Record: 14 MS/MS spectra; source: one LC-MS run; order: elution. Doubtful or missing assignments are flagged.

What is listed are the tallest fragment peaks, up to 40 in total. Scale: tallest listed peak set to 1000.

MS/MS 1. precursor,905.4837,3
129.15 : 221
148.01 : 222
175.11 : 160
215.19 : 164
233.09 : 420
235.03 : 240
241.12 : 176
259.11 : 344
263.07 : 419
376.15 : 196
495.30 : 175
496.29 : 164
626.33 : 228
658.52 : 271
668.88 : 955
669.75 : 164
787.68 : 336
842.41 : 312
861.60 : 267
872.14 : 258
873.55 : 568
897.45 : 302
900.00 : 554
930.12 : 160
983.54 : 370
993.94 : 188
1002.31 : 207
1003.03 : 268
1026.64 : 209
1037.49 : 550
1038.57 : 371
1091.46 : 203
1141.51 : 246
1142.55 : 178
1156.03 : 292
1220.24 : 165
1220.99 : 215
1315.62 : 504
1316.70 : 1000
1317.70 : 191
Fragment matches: none
Best candidate: unidentified
Precursor neutral mass: 2713.429 Da

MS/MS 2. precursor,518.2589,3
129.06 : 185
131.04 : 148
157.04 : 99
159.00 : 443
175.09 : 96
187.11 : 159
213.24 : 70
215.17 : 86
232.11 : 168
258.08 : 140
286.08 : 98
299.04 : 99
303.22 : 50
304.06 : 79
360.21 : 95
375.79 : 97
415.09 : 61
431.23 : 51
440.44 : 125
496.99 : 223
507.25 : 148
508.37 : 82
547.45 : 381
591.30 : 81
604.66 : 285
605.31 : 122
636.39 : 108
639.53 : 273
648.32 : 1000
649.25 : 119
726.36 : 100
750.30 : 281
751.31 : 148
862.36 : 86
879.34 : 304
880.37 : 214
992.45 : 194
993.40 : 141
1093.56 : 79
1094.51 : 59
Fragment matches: y1 at 175.09, y2 at 232.11, y3 at 360.21, y4 at 507.25, y5 at 636.39, y6 at 750.30, y6^2 at 375.79, y7 at 879.34, y7^2 at 440.44, y8 at 992.45, y8^2 at 496.99, y9 at 1093.56, y9^2 at 547.45, y10^2 at 604.66, y11^2 at 648.32, y13^2 at 726.36, b2 at 159.00, b3 at 258.08, y1-H2O at 157.04, y7-NH3 at 862.36, y7-H2O^2 at 431.23, a2 at 131.04, y6 M+1 at 751.31, y7 M+1 at 880.37, y8 M+1 at 993.40, y9 M+1 at 1094.51
Best candidate: TGVSN(deam)TLENEFKGR
Estimated confidence: 75%
Alternatives: TGVSNTLEN(deam)EFKGR [15%]
The fragments leave the site open.
Precursor neutral mass: 1551.755 Da

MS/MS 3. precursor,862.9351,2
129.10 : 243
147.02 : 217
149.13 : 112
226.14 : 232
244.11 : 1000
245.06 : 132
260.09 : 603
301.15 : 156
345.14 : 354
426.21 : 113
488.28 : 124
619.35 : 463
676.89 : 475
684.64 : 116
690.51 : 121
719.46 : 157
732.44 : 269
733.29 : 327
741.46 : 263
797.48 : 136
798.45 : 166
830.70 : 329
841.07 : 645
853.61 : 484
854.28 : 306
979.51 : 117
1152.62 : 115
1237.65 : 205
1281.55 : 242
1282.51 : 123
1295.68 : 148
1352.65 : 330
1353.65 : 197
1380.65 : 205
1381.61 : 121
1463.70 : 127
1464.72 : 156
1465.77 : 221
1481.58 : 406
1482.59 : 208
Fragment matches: y1 at 147.02, y2 at 244.11, y8 at 979.51, y10 at 1237.65, y10^2 at 619.35, y11 at 1352.65, y11^2 at 676.89, y12 at 1465.77, y12^2 at 733.29, y13^2 at 797.48, b2 at 260.09, b4 at 488.28, b9 at 1152.62, b10 at 1281.55, b11 at 1380.65, b12 at 1481.58, b12^2 at 741.46, y1-H2O at 129.10, y2-H2O at 226.14, y4-H2O at 426.21, b12-H2O at 1463.70, b12-NH3 at 1464.72, y3 or a3 at 345.14, p-H2O^2 at 853.61, b10 M+1 at 1282.51, y11 M+1 at 1353.65, b11 M+1 at 1381.61, b12 M+1 at 1482.59
Best candidate: MQLN(deam)EELRHEVTPK
Estimated confidence: 99%
Precursor mass error: -0.4 ppm
Bonds covered: 10 of 13
Precursor neutral mass: 1723.856 Da

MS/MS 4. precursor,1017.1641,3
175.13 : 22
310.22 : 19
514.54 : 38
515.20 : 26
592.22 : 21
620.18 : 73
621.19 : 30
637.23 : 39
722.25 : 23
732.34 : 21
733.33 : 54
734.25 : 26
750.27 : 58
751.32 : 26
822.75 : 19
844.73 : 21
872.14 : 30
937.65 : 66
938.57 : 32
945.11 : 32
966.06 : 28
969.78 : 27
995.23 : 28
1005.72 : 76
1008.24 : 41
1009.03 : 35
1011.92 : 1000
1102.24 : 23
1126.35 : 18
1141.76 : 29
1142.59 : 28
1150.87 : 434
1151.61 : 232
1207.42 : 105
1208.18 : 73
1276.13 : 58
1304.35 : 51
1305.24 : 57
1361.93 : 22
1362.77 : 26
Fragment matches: none
Best candidate: none found
Precursor neutral mass: 3048.470 Da

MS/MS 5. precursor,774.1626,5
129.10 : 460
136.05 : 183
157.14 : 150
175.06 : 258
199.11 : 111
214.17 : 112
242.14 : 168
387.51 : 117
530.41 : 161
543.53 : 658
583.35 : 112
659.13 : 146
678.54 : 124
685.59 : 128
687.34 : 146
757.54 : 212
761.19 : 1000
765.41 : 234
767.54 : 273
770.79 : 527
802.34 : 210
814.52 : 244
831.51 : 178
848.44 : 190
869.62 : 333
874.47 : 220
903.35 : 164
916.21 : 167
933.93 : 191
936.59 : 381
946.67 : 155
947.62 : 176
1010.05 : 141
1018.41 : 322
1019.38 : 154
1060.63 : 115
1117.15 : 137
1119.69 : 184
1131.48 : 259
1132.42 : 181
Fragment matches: y13^2 at 767.54, y16^2 at 933.93, b2 at 129.10, b10 at 869.62, b16^2 at 814.52, b22^2 at 1131.48
Best candidate: AGNALGGVDNEEEEELGDEAMMALDQNLASLFKEQK at M+1
Estimated confidence: 60%
Alternatives: something unlisted [40%]
Precursor neutral mass: 3865.777 Da (M+1 peak)

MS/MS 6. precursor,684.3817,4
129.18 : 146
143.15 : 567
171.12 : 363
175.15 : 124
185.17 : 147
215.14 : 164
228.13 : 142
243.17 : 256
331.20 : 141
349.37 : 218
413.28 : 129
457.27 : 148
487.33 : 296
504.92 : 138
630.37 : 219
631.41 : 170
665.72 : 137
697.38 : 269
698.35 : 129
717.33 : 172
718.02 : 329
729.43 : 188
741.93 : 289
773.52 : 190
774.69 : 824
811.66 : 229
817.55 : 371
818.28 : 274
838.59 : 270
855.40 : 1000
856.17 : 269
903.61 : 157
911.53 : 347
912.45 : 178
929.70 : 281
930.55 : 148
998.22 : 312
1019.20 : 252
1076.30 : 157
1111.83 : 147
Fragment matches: none
Best candidate: unidentified
Precursor neutral mass: 2733.498 Da

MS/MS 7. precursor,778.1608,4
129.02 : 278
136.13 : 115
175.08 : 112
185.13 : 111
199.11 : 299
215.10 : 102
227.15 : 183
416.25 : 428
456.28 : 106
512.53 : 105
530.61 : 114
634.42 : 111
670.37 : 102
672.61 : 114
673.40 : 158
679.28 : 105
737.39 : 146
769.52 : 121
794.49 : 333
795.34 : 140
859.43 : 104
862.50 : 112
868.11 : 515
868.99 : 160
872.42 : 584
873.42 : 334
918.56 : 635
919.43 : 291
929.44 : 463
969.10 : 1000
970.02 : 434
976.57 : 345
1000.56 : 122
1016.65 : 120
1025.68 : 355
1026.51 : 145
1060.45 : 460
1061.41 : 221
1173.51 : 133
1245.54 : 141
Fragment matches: y3 at 416.25, y7 at 872.42, y8 at 1000.56, y10 at 1245.54, y12^2 at 737.39, y13^2 at 794.49, y14^2 at 868.11, y15^2 at 918.56, y16^2 at 969.10, y17^2 at 1025.68, b2 at 227.15, b6 at 670.37, b9 at 929.44, b10 at 1060.45, b11 at 1173.51, y1-H2O at 129.02, y17-H2O^2 at 1016.65, b13-H2O^2 at 679.28, a2 at 199.11, y14-NH3^2 or y14-H2O^2 at 859.43, y7 M+1 at 873.42, b10 M+1 at 1061.41
Best candidate: LLEAKN(deam)STAMLTTFNEVNMKPIMDLRK
Estimated confidence: 90%
Precursor mass error: +3.8 ppm
Bonds covered: 13 of 26
Precursor neutral mass: 3108.614 Da

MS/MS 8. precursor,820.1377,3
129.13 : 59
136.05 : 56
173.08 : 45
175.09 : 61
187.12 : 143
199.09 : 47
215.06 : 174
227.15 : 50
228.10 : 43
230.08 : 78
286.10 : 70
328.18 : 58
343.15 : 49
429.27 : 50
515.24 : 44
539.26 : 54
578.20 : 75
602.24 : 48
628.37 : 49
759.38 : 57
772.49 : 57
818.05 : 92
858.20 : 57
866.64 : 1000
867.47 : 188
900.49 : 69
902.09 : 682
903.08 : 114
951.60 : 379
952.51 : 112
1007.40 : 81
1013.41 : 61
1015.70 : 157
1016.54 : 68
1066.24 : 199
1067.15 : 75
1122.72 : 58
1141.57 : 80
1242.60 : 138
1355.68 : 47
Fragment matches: y1 at 175.09, y6 at 759.38, y15^2 at 818.05, y16^2 at 866.64, y16^3 at 578.20, y17^2 at 902.09, y18^2 at 951.60, y19^2 at 1015.70, y20^2 at 1066.24, y21^2 at 1122.72, b2 at 215.06, b3 at 328.18, b4 at 429.27, y19-NH3^2 at 1007.40, a2 at 187.12, a6 at 628.37
Best candidate: TLLTQVAPPGVTAHVVDVAK(ac)MIR
Estimated confidence: 25%
Alternatives: something unlisted [75%]
Precursor neutral mass: 2457.391 Da

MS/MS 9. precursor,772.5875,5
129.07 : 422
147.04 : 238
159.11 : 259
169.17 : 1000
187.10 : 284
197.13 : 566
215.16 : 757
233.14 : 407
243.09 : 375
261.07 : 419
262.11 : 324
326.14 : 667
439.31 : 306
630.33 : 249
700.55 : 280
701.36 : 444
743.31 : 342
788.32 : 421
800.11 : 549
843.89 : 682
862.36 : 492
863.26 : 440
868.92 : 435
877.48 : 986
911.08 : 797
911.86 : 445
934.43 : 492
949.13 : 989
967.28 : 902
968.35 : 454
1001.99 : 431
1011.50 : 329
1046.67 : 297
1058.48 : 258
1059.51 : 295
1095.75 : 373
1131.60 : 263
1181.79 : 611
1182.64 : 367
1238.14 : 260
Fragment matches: y1 at 147.04, y6 at 630.33, y7 at 743.31, y9 at 1011.50, y20^2 at 1095.75, y22^2 at 1181.79, y24^3 at 868.92, y26^3 at 934.43, y27^3 at 967.28, b2 at 261.07, b8 at 862.36, b10 at 1058.48, b18^2 at 949.13, y1-H2O at 129.07, a2 at 233.14, y22^3 or b7-NH3 at 788.32, y23^2 or b35^3 at 1238.14
Best candidate: FLAETDQGPVPVEITAVEDDHVVVDGNHMLAGQNLK at M+1
Estimated confidence: 80%
Alternatives: something unlisted [20%]
Precursor neutral mass: 3857.901 Da (M+1 peak)

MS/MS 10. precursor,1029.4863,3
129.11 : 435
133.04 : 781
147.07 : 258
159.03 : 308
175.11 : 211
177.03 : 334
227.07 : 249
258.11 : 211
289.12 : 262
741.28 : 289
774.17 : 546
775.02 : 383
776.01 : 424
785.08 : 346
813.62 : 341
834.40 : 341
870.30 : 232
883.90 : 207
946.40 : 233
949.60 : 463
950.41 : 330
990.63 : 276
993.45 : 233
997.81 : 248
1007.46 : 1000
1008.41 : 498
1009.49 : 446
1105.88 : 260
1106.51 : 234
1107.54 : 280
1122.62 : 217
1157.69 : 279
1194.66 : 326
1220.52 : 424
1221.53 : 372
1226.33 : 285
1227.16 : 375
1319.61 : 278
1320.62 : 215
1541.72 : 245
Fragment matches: y1 at 175.11, y3 at 289.12, y10 at 1007.46, y11 at 1106.51, y12 at 1220.52, y13 at 1319.61, b13^2 at 785.08, b14^2 at 834.40, b15^2 at 883.90, b17^2 at 990.63, y19-H2O^2 or y19-NH3^2 at 997.81, W immonium at 159.03, y10 M+1 at 1008.41, y12 M+1 at 1221.53, y13 M+1 at 1320.62
Best candidate: WTDQSGQDRYTTEVVVNVGGTMQMLGGR at M+1
Estimated confidence: 85%
Alternatives: something unlisted [15%]
Bonds covered: 8 of 27
Precursor neutral mass: 3085.437 Da (M+1 peak)

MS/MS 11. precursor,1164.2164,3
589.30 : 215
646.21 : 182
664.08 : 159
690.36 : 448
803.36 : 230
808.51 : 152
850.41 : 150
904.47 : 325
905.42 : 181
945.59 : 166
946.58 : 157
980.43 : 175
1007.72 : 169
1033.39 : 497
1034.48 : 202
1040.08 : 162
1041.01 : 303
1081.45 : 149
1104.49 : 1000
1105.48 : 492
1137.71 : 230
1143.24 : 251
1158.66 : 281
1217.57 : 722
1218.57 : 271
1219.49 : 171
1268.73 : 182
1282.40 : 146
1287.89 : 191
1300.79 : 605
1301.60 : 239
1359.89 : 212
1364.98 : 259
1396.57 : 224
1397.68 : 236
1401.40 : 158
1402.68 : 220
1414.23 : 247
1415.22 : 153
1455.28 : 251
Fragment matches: y5 at 589.30, y6 at 690.36, y7 at 803.36, y8 at 904.47, y9 at 1033.39, y10 at 1104.49, y11 at 1217.57, y18^2 at 945.59, y24^2 at 1300.79, y25^2 at 1364.98, y26^2 at 1414.23, b7 at 664.08, b12 at 1268.73, b13 at 1397.68, b20^2 at 1007.72, b22^2 at 1137.71, b27^2 at 1401.40, b7-H2O at 646.21, y8 M+1 at 905.42, y9 M+1 at 1034.48, y11 M+1 at 1218.57
Best candidate: GGGDETFVQGR(cit)YEGFGPNGSM(ox)IIAETLTSNVNR
Estimated confidence: 25%
Alternatives: GGGDETFVQGRYEGFGPN(deam)GSM(ox)IIAETLTSNVNR [15%]; something unlisted [60%]
The fragments leave the site open.
Precursor neutral mass: 3489.627 Da

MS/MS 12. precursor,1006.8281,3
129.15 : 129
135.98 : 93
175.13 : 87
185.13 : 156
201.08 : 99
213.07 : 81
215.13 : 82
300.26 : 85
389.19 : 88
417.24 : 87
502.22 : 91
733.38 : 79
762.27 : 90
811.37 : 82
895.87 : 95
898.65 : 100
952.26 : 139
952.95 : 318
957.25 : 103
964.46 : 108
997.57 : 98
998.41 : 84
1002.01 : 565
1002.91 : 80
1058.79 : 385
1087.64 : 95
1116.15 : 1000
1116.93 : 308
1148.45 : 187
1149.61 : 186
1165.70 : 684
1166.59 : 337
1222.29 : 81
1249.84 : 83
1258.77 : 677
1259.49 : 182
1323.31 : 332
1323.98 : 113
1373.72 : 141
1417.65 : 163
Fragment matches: y1 at 175.13, y12 at 1417.65, y15^2 at 895.87, y16^2 at 952.26, y17^2 at 1002.01, y18^2 at 1058.79, y19^2 at 1116.15, y20^2 at 1165.70, y21^2 at 1258.77, y22^2 at 1323.31, y23^2 at 1373.72, b2 at 185.13, b5 at 502.22, y3-NH3 at 417.24, y21-H2O^2 at 1249.84, b9-H2O at 997.57
Best candidate: LASTEWVDIVNEENEVIAQASREQMR at M+1
Estimated confidence: 90%
Bonds covered: 12 of 25
Precursor neutral mass: 3017.462 Da (M+1 peak)

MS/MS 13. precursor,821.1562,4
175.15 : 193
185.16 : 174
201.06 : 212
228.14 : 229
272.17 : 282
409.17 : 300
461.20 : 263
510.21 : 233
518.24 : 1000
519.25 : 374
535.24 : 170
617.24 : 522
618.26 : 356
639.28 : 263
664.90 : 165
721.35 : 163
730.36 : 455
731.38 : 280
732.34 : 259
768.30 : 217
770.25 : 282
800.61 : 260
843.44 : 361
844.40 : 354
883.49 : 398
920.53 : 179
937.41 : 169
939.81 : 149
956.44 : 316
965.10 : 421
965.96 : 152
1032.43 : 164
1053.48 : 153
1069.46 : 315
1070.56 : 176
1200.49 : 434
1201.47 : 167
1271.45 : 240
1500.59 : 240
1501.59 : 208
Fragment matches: y1 at 175.15, y3 at 409.17, y4 at 510.21, y5 at 639.28, y6 at 770.25, y7 at 883.49, y11 at 1271.45, y16^2 at 920.53, b2 at 201.06, b9 at 956.44, b10 at 1069.46, b10^2 at 535.24, b12^2 at 664.90, b13^2 at 721.35, y10 or b11 at 1200.49, b10 M+1 at 1070.56
Best candidate: SLIAGHM(ox)TEIMQLLNLDLADDSLMETPHR at M+1
Estimated confidence: 90%
Bonds covered: 12 of 28
Precursor neutral mass: 3280.596 Da (M+1 peak)

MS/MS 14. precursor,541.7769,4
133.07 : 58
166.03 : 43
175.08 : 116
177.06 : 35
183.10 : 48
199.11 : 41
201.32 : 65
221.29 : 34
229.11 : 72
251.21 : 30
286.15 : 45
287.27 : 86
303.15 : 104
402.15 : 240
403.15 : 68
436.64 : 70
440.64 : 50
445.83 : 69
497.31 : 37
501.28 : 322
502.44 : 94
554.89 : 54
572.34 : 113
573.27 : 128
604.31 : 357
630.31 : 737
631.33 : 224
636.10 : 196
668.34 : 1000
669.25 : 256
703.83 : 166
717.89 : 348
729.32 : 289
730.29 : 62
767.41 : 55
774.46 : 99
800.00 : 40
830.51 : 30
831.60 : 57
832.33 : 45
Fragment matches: y1 at 175.08, y6 at 729.32, y10^2 at 572.34, b3 at 287.27, b11^2 at 604.31, y6 M+1 at 730.29
Best candidate: KTGSQYDIQDAIDK(ac)GLVDR
Estimated confidence: 30%
Alternatives: something unlisted [70%]
Precursor neutral mass: 2163.078 Da

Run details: The proteins had been digested by trypsin. The spectra come from Orbitrap Fusion, and fragmentation was by HCD. Expect fragment mass errors of up to 0.5 m/z.